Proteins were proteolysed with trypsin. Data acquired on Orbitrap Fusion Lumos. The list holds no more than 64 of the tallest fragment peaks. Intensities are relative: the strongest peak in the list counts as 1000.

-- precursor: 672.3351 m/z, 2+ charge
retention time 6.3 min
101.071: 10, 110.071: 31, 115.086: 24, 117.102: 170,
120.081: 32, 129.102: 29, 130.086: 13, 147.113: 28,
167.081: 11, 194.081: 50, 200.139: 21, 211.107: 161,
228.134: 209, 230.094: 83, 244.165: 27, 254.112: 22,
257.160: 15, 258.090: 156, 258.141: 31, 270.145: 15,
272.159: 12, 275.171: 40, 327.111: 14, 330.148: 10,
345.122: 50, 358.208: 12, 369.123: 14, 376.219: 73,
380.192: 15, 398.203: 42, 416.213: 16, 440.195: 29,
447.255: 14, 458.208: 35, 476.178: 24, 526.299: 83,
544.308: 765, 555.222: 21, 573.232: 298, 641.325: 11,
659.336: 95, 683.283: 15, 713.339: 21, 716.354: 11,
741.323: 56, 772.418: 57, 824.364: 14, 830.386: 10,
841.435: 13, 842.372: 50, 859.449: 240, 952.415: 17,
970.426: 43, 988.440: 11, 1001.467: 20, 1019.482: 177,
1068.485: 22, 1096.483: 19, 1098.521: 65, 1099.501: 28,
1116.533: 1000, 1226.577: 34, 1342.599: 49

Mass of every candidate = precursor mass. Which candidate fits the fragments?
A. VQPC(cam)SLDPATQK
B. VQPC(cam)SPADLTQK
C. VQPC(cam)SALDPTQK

VQPC(cam)SLDPATQK, choice A. b and y ions with a match: 11 for A, 8 for B and 8 for C.

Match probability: 0.99
Peak assignments: immonium Q at 101.07, y_1-H2O at 129.10, y_1-NH3 at 130.09, y_1 at 147.11, a_2 at 200.14, b_2-NH3 at 211.11, b_2 at 228.13, internal-PC(cam)-CO at 230.09, y_2-H2O at 257.16, internal-PC(cam) at 258.09, y_2-NH3 at 258.14, internal-PAT at 270.15, y_2 at 275.17, internal-PC(cam)S-H2O at 327.11, internal-PC(cam)S at 345.12, y_3-H2O at 358.21, y_3 at 376.22, internal-PATQ at 398.20, y_4 at 447.26, internal-PC(cam)SL at 458.21, internal-C(cam)SLD at 476.18, y_5-H2O at 526.30, y_5 at 544.31, b_5-NH3 at 555.22, internal-PC(cam)SLD at 573.23, y_6-H2O at 641.33, y_6 at 659.34, y_7 at 772.42, y_8-H2O at 841.44, y_8 at 859.45, y_9-H2O at 1001.47, y_9 at 1019.48, y_10-H2O at 1098.52, y_10-NH3 at 1099.50, y_10 at 1116.53, y_11-H2O at 1226.58